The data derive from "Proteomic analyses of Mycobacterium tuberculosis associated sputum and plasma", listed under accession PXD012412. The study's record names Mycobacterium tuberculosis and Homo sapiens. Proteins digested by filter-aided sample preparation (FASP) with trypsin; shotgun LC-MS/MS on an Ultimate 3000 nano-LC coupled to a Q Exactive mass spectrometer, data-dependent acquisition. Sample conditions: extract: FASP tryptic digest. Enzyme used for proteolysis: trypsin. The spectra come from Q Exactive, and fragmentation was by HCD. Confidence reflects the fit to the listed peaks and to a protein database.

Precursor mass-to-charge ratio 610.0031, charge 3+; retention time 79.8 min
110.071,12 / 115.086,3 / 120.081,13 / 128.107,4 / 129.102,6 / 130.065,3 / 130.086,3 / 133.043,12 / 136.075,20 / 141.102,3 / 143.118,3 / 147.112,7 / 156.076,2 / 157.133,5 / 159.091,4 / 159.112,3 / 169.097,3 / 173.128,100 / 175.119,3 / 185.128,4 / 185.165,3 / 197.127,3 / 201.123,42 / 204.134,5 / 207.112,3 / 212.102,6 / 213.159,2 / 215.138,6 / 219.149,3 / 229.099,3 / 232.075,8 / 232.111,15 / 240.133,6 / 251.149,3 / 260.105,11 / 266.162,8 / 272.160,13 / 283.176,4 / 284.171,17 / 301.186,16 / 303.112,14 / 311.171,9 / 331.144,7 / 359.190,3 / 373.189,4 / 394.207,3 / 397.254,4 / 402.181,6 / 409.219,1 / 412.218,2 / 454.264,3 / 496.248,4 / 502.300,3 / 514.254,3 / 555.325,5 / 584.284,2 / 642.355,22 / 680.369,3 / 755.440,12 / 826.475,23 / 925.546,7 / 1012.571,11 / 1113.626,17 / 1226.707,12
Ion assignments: imm. H (110.071), y1-H2O (129.102), y1-NH3 (130.086), imm. C(cam) (133.043), y1 (147.112), int LA-CO (157.133), a2 (173.128), int LA (185.128), int VL-CO (185.165), int LT-H2O (197.127), b2 (201.123), int VL (213.159), int LT (215.138), int AC(+57.02) (232.075), int C(+57.02)V-CO (232.111), int LH (251.149), int C(+57.02)V (260.105), y2-H2O (266.162), b3 (272.160), y2 (284.171), int AAC(+57.02) (303.112), int AC(+57.02)V (331.144), int TSVA (359.190), int C(+57.02)VL (373.189), y3 (397.254), int AAC(+57.02)V (402.181), int SALH (409.219), y5 (555.325), b6-H2O (584.284), y6 (642.355), y7 (755.440), y8 (826.475), y9 (925.546), y10 (1012.571), y11 (1113.626), y12 (1226.707)
Possible identities:
#1 SLAAC(+57.02)VLTSVAISSALHK 0.99
Elemental formula: C79H138N22O25S
Mass error: -2.7 ppm
Cleavages seen: 13 of 17
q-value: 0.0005
Protein: Ammonium transporter Rh type C (RHCG, Q9UBD6)
Residues: 256-273
Specificity: one end was not made by the enzyme